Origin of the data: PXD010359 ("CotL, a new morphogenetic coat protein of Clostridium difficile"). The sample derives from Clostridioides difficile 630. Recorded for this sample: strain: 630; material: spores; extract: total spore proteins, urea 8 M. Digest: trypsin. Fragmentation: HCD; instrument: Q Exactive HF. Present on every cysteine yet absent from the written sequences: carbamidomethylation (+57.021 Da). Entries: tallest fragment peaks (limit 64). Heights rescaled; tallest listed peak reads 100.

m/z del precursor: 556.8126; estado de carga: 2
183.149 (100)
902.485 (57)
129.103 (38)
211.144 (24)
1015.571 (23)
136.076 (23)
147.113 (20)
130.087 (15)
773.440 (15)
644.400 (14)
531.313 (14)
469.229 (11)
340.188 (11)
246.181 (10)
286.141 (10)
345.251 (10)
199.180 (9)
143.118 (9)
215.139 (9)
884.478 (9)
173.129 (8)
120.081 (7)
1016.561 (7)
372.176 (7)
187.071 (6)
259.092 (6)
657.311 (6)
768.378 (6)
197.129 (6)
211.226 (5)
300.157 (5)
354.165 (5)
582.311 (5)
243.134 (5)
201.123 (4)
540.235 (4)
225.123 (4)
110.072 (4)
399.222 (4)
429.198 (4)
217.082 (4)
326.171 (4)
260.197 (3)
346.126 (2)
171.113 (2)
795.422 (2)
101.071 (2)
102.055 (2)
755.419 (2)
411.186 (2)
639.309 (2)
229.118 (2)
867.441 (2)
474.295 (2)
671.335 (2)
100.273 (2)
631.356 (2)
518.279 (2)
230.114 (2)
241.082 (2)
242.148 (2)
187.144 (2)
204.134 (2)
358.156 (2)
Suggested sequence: PIEEIGEVVK - very high, 99%
Modified residues: none
Theoretical neutral mass: 1111.6125 Da
Error: -1.7 ppm
Cleavages seen: 9 of 9
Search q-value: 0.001
Taxon: Clostridioides difficile
Observed mass: 1111.611 Da
Termini: one end was not made by the enzyme
Residues whose order the peaks leave open: none
What each peak is: imm E at 102.055, y_1-18 at 129.103, y_1-17 at 130.087, internal IG-28 at 143.118, y_1 at 147.113, internal IG at 171.113, a_2 at 183.149, internal GE at 187.071, internal EV-28 at 201.123, b_2 at 211.144, internal IE-28 at 215.139, internal IE-18 at 225.123, internal EV at 229.118, internal EE-18 at 241.082, internal IE at 243.134, y_2 at 246.181, internal EE at 259.092, internal GEV at 286.141, internal EIG at 300.157, b_3 at 340.188, y_3 at 345.251, internal IEE-18 at 354.165, internal IEE at 372.176, internal IGEV at 399.222, internal EEIG at 429.198, b_4 at 469.229, y_4 at 474.295, y_5 at 531.313, b_5 at 582.311, y_6 at 644.400, y_7-18 at 755.419, b_7 at 768.378, y_7 at 773.440, b_8 at 867.441, y_8-18 at 884.478, y_8 at 902.485, y_9 at 1015.571